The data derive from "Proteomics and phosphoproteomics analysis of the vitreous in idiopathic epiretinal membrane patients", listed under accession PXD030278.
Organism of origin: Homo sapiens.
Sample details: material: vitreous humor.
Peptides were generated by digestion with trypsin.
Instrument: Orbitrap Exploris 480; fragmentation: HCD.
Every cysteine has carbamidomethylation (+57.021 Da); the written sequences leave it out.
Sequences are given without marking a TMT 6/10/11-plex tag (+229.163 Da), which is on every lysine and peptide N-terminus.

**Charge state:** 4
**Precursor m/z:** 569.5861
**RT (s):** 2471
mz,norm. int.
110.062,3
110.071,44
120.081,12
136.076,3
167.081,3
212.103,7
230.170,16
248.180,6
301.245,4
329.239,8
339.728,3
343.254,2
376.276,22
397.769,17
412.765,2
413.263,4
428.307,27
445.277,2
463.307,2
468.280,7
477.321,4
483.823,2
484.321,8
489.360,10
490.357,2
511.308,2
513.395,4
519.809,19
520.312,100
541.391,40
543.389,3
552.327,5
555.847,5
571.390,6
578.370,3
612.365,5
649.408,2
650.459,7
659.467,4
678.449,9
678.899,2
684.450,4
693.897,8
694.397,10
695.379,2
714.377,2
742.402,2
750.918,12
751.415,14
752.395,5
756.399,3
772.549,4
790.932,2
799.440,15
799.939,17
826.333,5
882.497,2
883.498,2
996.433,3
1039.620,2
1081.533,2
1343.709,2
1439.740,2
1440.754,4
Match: VVLHPNYSQVDIGLIK with a sodium ion in place of a proton (+21.982 Da) (unlocalised)
Estimated confidence: strong
Protein: Haptoglobin (HP, P00738); Location: 236-251; Organism: Homo sapiens; Observed mass: 2274.315 Da
Annotation: immonium H at 110.07 | immonium Y at 136.08 | int(PN) at 212.10 | whole tag at 230.17 | a1 at 301.25 | b1 at 329.24 | b4++ at 339.73 | y1 at 376.28 | b2 at 428.31 | b6++ at 445.28 | y2 at 489.36 | a3 at 513.40 | b3 at 541.39 | y9++ at 612.37 | a4 at 650.46 | y4 at 659.47 | b4 at 678.45 | y10++ at 693.90 | y10++ iso1 at 694.40 | y11-NH3++ at 742.40 | y11++ at 750.92 | y11++ iso1 at 751.42 | b11++ at 752.40 | y5 at 772.55 | y12-NH3++ at 790.93 | y12++ at 799.44 | b12-H2O++ at 799.94